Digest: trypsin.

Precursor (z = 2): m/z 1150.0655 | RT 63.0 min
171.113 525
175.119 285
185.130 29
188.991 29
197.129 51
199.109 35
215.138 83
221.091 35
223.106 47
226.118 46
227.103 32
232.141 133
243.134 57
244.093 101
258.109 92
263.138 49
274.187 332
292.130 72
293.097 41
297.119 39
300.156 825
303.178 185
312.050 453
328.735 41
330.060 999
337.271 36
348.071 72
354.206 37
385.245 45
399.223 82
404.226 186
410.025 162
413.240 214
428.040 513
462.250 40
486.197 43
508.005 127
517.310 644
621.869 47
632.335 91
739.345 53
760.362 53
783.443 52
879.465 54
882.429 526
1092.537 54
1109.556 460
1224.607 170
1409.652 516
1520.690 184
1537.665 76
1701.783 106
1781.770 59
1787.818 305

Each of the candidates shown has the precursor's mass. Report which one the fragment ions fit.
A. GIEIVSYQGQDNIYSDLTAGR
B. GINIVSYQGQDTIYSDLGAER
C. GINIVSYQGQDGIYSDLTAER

A: GIEIVSYQGQDNIYSDLTAGR.

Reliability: 99%
Annotation: {"175.119": "y_1", "232.141": "y_2", "303.178": "y_3", "404.226": "y_4", "517.310": "y_5", "632.335": "y_6", "882.429": "y_8", "1109.556": "y_10", "1409.652": "y_13", "1787.818": "y_16", "171.113": "b_2", "300.156": "b_3", "413.240": "b_4", "1092.537": "y_10-NH3", "1520.690": "y_14-NH3", "760.362": "y_14-H2O 2+", "385.245": "a_4", "197.129": "int. LT-H2O", "215.138": "int. LT", "243.134": "int. IE", "244.093": "int. QD", "292.130": "int. YQ"}